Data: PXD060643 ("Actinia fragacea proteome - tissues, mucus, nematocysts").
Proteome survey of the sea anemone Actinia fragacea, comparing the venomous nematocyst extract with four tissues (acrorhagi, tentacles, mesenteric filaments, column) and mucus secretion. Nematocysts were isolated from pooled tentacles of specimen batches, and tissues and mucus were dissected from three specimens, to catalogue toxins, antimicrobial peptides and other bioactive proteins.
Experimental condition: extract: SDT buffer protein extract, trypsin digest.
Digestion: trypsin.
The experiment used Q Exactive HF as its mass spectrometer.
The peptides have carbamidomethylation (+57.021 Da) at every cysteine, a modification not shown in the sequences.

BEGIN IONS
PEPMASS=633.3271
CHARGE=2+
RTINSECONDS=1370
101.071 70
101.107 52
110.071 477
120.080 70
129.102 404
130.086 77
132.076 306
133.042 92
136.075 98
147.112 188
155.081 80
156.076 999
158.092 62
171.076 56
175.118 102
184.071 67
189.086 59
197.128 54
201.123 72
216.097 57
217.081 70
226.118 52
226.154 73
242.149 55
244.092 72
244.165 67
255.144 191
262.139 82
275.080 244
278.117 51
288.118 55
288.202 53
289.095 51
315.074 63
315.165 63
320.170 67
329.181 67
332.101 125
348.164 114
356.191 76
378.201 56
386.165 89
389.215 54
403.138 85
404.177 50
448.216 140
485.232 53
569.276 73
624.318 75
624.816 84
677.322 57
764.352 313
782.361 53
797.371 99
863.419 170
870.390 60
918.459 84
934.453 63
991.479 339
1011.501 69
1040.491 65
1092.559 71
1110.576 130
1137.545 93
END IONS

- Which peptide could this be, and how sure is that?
  KPGLDDGNITVH (0.99)

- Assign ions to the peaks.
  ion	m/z
a1	101.107
imm H	110.071
y1	156.076
b2	226.154
y2	255.144
internal NIT	329.181
y3	356.191
y11^2	569.276
p-H2O^2	624.318
p-NH3^2	624.816
b8	797.371
y8	870.390
b10	1011.501
y10	1040.491
b11-H2O	1092.559
b11	1110.576
y11	1137.545

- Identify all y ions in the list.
  y1, y2, y3, y8, y10 and y11.

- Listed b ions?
  b2, b8, b10 and b11.

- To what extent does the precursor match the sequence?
  Calculated m/z 633.3279 implies an error of -1.2 ppm.